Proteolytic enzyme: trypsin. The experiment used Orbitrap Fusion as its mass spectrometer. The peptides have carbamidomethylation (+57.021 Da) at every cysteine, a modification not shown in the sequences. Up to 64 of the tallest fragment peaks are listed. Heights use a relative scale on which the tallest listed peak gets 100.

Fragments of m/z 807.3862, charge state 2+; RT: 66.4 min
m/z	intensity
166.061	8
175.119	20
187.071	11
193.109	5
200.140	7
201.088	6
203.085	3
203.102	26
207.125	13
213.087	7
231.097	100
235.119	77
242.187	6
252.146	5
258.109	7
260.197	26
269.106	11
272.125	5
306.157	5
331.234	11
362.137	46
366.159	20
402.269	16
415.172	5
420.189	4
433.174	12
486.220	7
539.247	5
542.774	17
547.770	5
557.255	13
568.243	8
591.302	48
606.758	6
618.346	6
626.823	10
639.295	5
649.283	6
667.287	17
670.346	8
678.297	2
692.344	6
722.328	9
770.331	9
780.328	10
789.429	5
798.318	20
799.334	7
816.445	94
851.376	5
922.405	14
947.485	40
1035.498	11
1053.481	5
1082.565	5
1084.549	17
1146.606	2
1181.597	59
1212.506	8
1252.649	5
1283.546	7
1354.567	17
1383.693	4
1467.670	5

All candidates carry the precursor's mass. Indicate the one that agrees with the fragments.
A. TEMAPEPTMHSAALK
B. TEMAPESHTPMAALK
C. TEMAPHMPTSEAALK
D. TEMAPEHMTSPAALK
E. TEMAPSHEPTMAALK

Which one? C, TEMAPHMPTSEAALK. Matched ions (b and y): 19 for A, 19 for B, 24 for C, 19 for D and 19 for E.

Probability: 99%
Peak annotations:
260.20 y2
331.23 y3
402.27 y4
618.35 y6
816.45 y8
947.49 y9
1084.55 y10
542.77 y10 2+
1181.60 y11
591.30 y11 2+
1252.65 y12
626.82 y12 2+
1383.69 y13
692.34 y13 2+
231.10 b2
362.14 b3
433.17 b4
667.29 b6
798.32 b7
1212.51 b11
606.76 b11 2+
1283.55 b12
1354.57 b13
1467.67 b14
242.19 y2-H2O
213.09 b2-H2O
415.17 b4-H2O
649.28 b6-H2O
780.33 b7-H2O
203.10 a2
639.30 a6
770.33 a7
201.09 internal EA
203.09 internal MA
207.13 internal PH-CO
235.12 internal PH
269.11 internal HM
272.13 internal EAA
306.16 internal APH
366.16 internal PHM
486.22 internal PTSEA
557.26 internal PTSEAA